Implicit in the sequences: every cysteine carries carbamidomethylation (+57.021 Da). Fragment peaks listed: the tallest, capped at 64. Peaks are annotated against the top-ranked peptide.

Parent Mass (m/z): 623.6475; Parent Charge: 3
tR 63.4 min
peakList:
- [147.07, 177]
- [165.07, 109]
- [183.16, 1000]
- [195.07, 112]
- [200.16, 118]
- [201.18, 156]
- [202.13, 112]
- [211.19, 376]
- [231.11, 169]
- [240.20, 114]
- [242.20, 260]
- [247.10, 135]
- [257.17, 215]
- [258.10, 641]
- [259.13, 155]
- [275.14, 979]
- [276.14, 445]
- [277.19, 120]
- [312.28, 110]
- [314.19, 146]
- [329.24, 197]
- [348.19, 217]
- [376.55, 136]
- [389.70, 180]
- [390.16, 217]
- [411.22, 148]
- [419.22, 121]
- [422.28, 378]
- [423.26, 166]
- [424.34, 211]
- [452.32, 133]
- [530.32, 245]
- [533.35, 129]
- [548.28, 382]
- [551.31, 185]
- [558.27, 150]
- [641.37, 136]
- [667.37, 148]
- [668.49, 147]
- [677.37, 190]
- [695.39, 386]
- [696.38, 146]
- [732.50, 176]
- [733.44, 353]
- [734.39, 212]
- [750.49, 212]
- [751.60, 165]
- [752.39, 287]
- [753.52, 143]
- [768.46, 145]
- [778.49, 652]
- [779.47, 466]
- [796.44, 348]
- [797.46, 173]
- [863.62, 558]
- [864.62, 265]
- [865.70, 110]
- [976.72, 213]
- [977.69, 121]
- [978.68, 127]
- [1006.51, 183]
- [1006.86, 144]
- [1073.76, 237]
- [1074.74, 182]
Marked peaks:
147.07  y1
422.28  y3
551.31  y4
750.49  y6
863.62  y7
976.72  y8
1073.76  y9
419.22  b4
548.28  b5
695.39  b6
348.19  b6^2
796.44  b7
1006.51  b9
533.35  y4-18
732.50  y6-18
314.19  b3-18
530.32  b5-18
677.37  b6-18
778.49  b7-18
257.17  b2-18 or y2-18
275.14  y2 or b2
696.38  b6+i
797.46  b7+i
864.62  y7+i
977.69  y8+i
1074.74  y9+i
First choice: HHGSEFTPLLQAEFQK
ID confidence: near certain
Other contenders: none in contention
Formula: C85H125N23O25
Explained intensity: 47%
Cleavages seen: 10 of 15
Precursor neutral mass: 1867.921 Da
Stretches of unproven order: H1-S4, Q11-A12, F14-Q15

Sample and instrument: For digestion, trypsin was used. Ion dissociation was performed by HCD. Fragment masses are of low resolution, good to about 0.5 m/z.